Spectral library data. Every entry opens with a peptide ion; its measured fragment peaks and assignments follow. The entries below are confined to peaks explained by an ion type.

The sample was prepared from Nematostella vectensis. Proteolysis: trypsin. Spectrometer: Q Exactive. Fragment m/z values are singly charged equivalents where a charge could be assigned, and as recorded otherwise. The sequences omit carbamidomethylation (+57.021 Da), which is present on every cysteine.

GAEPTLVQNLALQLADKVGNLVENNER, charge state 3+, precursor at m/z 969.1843
"2337.250","100" [y21]
"2238.181","84" [y20]
"2110.121","43" [y19]
"2221.155","41" [y20-NH3]
"1044.505","39" [y9]
"2450.327","34" [y22]
"1882.995","32" [y17]
"1271.671","25" [y11]
"1996.065","19" [y18]
"1143.575","18" [y10]
"2551.388","16" [y23]
"1457.735","16" [y13]
"1811.953","14" [y16]
"760.356","13" [y6]
"1570.819","13" [y14]
"312.190","13" [int. PTL]
"2630.416","12" [y24-H2O]
"1386.704","11" [y12]
"661.289","11" [y5]
"294.181","11" [int. PTL-H2O]
"227.103","10" [int. EP]
"199.108","9" [int. PT]
"569.291","9" [b6]
"411.258","8" [int. PTLV]
"532.249","7" [y4]
"1681.833","7" [y15-NH3]
"668.366","7" [b7]
"539.317","6" [int. PTLVQ]
"987.492","6" [y8]
Chance of being right: 0.99

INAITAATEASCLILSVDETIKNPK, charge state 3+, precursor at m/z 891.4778
"2261.171","100" [y21]
"299.172","62" [b3]
"228.134","37" [b2]
"1243.688","36" [y11]
"2160.127","34" [y20]
"2018.036","34" [y18]
"2089.084","31" [y19]
"2374.252","19" [y22]
"1130.605","19" [y10]
"1356.774","19" [y12]
"1787.950","16" [y16]
"1716.912","13" [y15]
"1043.567","10" [y9]
"358.209","10" [y3]
"944.500","10" [y8]
"1916.994","9" [y17]
"244.166","9" [y2]
"1469.851","8" [y13]
"2244.149","7" [y21-NH3]
"829.481","5" [y7]
"211.108","5" [b2-NH3]
"185.128","5" [int. AI]
"2071.051","5" [y19-H2O]
"1223.162","5" [y23 2+]
"486.305","5" [y4]
"186.087","4" [int. NA]
"1113.573","4" [y10-NH3]
Chance of being right: 0.99

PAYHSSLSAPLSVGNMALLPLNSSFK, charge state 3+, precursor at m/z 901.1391
"792.424","100" [y7]
"905.508","40" [y8]
"914.436","37" [b9]
"1089.630","35" [y10]
"1018.591","34" [y9]
"1193.594","26" [b12-H2O]
"896.426","22" [b9-H2O]
"1612.776","21" [b16]
"1124.570","18" [b11]
"1391.732","14" [y13]
"1481.739","14" [b15]
"280.166","12" [int. PLS-H2O]
"1211.602","11" [b12]
"582.288","11" [y5]
"756.366","10" [b7]
"1292.660","9" [b13-H2O]
"843.401","9" [b8]
"1011.490","7" [b10]
"201.123","7" [int. SL]
"1367.686","7" [b14]
"1666.792","6" [b17-NH3]
"825.389","6" [b8-H2O]
"1220.670","6" [y11]
"1683.811","6" [b17]
"775.404","5" [y7-NH3]
"298.176","5" [int. PLS]
"1463.724","5" [b15-H2O]
"738.350","4" [b7-H2O]
"1334.715","4" [y12]
Chance of being right: 0.99